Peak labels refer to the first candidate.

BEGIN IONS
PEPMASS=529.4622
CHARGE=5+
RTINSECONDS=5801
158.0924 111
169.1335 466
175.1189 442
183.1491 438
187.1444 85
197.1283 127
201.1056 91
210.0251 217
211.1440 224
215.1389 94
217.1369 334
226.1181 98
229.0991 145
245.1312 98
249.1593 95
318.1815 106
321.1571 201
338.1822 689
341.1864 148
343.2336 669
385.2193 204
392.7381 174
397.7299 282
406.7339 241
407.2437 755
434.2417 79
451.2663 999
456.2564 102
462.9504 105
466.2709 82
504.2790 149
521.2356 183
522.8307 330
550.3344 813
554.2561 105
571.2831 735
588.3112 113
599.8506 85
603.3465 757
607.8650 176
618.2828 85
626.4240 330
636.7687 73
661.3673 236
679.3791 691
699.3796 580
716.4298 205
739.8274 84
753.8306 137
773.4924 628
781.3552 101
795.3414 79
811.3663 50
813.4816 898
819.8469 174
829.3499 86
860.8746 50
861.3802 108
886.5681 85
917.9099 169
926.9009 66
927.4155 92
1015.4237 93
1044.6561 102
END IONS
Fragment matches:
ion	m/z
y(3)	451.2663
y(4)	550.3344
y(5)	679.3791
y(2)	338.1822
y(1)	175.1189
y(5)-H2O	661.3673
y(2)-NH3	321.1571
b(16)-NH3^2	917.9099
b(13)^2	753.8306
y(1)-NH3	158.0924
b(9)	1015.4237
b(7)	829.3499
y(3)-NH3	434.2417
Peptide call: MDKTSHEDAKESFMLTIEVLYR - 90%
Mods: none
Chemical formula: C115H183N29O38S2
Monoisotopic mass: 2642.2720 Da
Precursor neutral mass: 2642.275 Da
Order taken from the database: M1-E7, D8-A9, K10-F13, M14-I17

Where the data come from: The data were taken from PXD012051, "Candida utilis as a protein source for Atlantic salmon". Derived from Salmo salar. Conditions of this sample: material: blood plasma. Digested with trypsin. Spectra were acquired on Q Exactive.